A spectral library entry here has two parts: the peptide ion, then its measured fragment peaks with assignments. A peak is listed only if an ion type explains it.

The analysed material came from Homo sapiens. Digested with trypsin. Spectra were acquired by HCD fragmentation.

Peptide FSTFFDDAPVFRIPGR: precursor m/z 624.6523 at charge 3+
120.081 100 immonium F
175.119 8 y1
207.112 26 a2
217.097 12 b2-H2O
221.128 27 internal TF-CO
231.113 7 internal TF-H2O
235.107 13 b2
249.123 7 internal TF
267.148 6 internal FF-CO
295.143 3 internal FF
318.144 24 b3-H2O
329.193 8 y3
378.128 3 internal FDD
462.771 4 y8-NH3(2+)
471.288 8 y8(2+)
506.805 70 y9(2+)
564.319 32 y10(2+)
621.831 40 y11(2+)
695.365 95 y12(2+)
768.899 44 y13(2+)
769.400 45 y13(2+) M+1
819.424 33 y14(2+)
862.938 21 y15(2+)
863.440 24 y15(2+) M+1
924.537 7 y8-NH3
Reliability: 99%

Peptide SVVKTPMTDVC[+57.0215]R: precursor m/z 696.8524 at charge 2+
159.113 22 a2
175.119 20 y1
187.108 32 b2
228.170 26 internal VK
286.177 10 b3
329.218 6 internal VKT
434.217 16 y3
515.317 11 b5
650.292 6 y5
827.429 7 b8-NH3
878.386 100 y7
961.424 7 y8-H2O
979.433 40 y8
1107.530 15 y9
1206.601 7 y10
Reliability: 99%

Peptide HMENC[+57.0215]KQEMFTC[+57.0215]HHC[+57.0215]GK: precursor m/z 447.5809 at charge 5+
101.071 13 immonium Q
102.055 15 immonium E
104.053 41 immonium M
110.071 60 immonium H
120.080 100 immonium F
129.102 32 y1-H2O
269.105 27 b2
298.096 12 internal C[+57.0215]H
364.162 20 y3
399.659 14 y6(2+)
441.179 12 y7-H2O(2+)
450.183 50 y7(2+)
455.682 12 b7-H2O(2+)
464.690 16 b7(2+)
501.223 21 y4
512.194 12 b4
514.711 14 y8-H2O(2+)
515.207 15 y8-NH3(2+)
520.702 13 b8-NH3(2+)
523.715 59 y8(2+)
529.211 51 b8(2+)
638.281 14 y5
672.219 15 b5
800.312 18 b6
Reliability: 99%